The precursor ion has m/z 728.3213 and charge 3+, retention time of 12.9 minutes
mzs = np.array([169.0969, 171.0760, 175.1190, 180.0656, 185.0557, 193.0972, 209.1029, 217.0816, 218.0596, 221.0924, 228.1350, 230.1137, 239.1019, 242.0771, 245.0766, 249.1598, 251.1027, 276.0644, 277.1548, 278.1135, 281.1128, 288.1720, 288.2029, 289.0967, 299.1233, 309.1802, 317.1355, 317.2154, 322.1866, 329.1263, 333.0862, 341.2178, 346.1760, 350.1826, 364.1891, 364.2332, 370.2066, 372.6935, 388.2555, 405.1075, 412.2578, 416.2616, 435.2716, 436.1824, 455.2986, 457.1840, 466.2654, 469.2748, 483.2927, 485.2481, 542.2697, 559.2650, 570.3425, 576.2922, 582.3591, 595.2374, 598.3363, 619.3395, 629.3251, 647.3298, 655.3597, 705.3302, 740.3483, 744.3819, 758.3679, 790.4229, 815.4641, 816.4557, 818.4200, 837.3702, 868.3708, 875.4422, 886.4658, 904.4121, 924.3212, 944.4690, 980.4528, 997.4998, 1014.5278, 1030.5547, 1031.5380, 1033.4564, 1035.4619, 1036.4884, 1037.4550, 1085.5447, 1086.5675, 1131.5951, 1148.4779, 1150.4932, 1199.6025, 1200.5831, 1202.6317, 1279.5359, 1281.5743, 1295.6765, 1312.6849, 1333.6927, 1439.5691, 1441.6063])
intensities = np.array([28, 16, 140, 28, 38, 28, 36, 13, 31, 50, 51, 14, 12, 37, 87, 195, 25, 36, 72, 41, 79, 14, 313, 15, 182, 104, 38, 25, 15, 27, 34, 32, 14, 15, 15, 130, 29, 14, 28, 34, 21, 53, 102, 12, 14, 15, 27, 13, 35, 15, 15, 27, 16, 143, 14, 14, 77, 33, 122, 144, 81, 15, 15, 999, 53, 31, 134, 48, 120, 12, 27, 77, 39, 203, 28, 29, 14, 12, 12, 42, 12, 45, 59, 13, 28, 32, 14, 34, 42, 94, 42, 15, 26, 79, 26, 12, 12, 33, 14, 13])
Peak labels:
- y1 +R, 175.12
- y2 +L, 288.20
- y3 +Q, 416.26
- y4 +C[+57.0215], 576.29
- y5 +A, 647.33
- y6 +P, 744.38
- y6^2+, 372.69
- y7 +C[+57.0215], 904.41
- y8 +E, 1033.46
- y9 +D, 1148.48
- b3 +ILH, 364.23
- b4 +A, 435.27
- b5 +Y, 598.34
- b6 +G, 655.36
- b7 +Y, 818.42
- b8 +G, 875.44
- b9 +C[+57.0215], 1035.46
- b10 +D, 1150.49
- b11 +E, 1279.54
- b12 +C[+57.0215], 1439.57
- y4-NH3, 559.27
- a5, 570.34
- a7, 790.42
- internal-PA, 169.10
- internal-YG-CO, 193.10
- internal-HA, 209.10
- internal-DE-CO, 217.08
- internal-GC[+57.0215], 218.06
- internal-YG, 221.09
- internal-DE, 245.08
- internal-C[+57.0215]D, 276.06
- internal-GYG, 278.11
- internal-C[+57.0215]Q, 289.10
- internal-LHA, 322.19
- internal-C[+57.0215]PA, 329.13
- internal-GC[+57.0215]D, 333.09
- internal-C[+57.0215]DE, 405.11
- internal-PAC[+57.0215]Q, 457.18
- internal-LHAY, 485.25
Rank 1: ILHAYGYGC[+57.0215]DEC[+57.0215]PAC[+57.0215]QLR (99%)
Mods: carbamidomethylation on C9, carbamidomethylation on C12 and carbamidomethylation on C15
Explained intensity: 62%
Protein: 7-cyano-7-deazaguanine synthase (queC, A0A1A9H877)
Taxon: Helicobacter pylori
Order taken from the database: I1-H3
Further peaks fit a co-eluting peptide: IYSTQYDINAQKEPEDLR/3 at m/z 728.36, with b2 277.15, b3 364.19, y5 629.33, y6 758.37, y7 886.47, y8 1014.53, y10 1199.60, y11 1312.68

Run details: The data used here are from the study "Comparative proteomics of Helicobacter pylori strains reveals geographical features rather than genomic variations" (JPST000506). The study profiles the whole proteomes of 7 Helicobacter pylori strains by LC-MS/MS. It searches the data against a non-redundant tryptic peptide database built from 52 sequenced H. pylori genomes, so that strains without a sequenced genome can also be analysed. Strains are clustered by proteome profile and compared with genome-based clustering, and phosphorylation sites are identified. Conditions of this sample: organism: Helicobacter pylori. The digestion used trypsin.